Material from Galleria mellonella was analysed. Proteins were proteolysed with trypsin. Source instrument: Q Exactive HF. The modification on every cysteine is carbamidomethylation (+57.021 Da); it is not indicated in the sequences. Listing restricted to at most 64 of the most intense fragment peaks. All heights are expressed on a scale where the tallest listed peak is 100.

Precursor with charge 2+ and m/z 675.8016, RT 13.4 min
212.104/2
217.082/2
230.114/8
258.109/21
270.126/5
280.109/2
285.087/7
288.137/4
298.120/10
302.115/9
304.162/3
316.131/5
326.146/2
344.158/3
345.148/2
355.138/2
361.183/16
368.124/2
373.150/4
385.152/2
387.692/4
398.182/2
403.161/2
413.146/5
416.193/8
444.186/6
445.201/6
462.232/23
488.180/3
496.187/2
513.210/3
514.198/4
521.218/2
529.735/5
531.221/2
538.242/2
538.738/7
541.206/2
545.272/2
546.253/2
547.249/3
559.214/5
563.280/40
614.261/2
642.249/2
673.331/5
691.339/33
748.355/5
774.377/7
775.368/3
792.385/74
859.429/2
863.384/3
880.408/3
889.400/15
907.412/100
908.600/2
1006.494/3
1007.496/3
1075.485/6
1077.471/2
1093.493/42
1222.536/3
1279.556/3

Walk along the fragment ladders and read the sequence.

Precursor m/z 675.8016, charge 2+, neutral mass 1349.589 Da.

y series (read from the C-terminus; start 19.018, water plus a proton):
y2 304.162: +285.144 = possibly E + R, or V + W
y3 361.183: +57.021 = G
y4 462.232: +101.049 = T
y5 563.280: +101.048 = T
y6 691.339: +128.059 = Q
y7 792.385: +101.046 = T
y8 907.412: +115.027 = D
y9 1093.493: +186.081 = W
y10 1222.536: +129.043 = E
y11 1279.556: +57.020 = G
The whole peptide (MH+) lies 71.04 above the last y ion, matching A

b series, N-terminal residue first, counted from a proton (1.007):
b 258.109: +257.102 = possibly A + W, or C(+57.02) + P, or E + Q
b 444.186: +186.077 = W
b 559.214: +115.028 = D

These singly charged ions give only part of the sequence: AGEWDTQTTG[gap 285.144].

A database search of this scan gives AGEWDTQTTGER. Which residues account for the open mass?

285.144 = ER (calculated 285.144)
The peptide's calculated mass is 1349.585 Da.

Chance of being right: 0.99
Fragment assignments: 304.16 y2; 361.18 y3; 462.23 y4; 563.28 y5; 691.34 y6; 792.39 y7; 907.41 y8; 1093.49 y9; 547.25 y9++; 1222.54 y10; 1279.56 y11; 258.11 b3; 444.19 b4; 559.21 b5; 344.16 y3-NH3; 445.20 y4-NH3; 545.27 y5-H2O; 546.25 y5-NH3; 673.33 y6-H2O; 774.38 y7-H2O; 387.69 y7-H2O++; 889.40 y8-H2O; 1075.49 y9-H2O; 538.24 y9-H2O++; 538.74 y9-NH3++; 541.21 b5-H2O; 642.25 b6-H2O; 230.11 a3; 416.19 a4; 531.22 a5; 217.08 internal-DT; 288.14 internal-EW-CO; 298.12 internal-EW-H2O; 302.12 internal-WD; 316.13 internal-EW; 355.14 internal-GEW-H2O; 373.15 internal-GEW; 385.15 internal-WDT-H2O; 403.16 internal-WDT; 488.18 internal-GEWD